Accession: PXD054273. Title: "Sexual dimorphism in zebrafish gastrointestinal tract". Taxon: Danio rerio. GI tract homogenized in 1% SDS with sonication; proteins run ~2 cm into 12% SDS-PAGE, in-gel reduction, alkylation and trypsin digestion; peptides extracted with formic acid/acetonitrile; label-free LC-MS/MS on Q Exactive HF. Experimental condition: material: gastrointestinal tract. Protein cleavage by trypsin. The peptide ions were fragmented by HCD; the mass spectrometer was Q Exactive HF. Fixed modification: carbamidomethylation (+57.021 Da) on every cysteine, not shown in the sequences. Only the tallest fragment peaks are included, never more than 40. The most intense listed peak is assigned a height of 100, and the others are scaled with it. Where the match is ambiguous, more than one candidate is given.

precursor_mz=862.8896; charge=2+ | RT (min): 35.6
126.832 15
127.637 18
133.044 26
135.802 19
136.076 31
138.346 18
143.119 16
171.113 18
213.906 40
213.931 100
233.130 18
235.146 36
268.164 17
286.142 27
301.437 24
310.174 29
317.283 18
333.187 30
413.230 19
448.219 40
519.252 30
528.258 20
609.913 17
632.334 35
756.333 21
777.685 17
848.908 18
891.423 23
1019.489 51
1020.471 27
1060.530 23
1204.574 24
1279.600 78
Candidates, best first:
1) GIDCPYGATYVDTHR [almost certain, 99%]
Mods: only the fixed ones | Chemical formula: C74H109N21O25S | Calculated mass: 1723.7624 Da | Precursor error: +1.3 ppm | Explained intensity: 33% | Bond coverage: 7 of 14 | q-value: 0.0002 | Neutral mass: 1723.765 Da | Order taken from the database: G1-I2, P5-Y6, G7-A8, T9-V11, T13-R15
What each peak is:
mz,ion
1279.60,y11
1019.49,y9
136.08,immonium Y
286.14,b3
133.04,immonium C(cam)
891.42,y7
528.26,y4
413.23,y3
171.11,b2
143.12,a2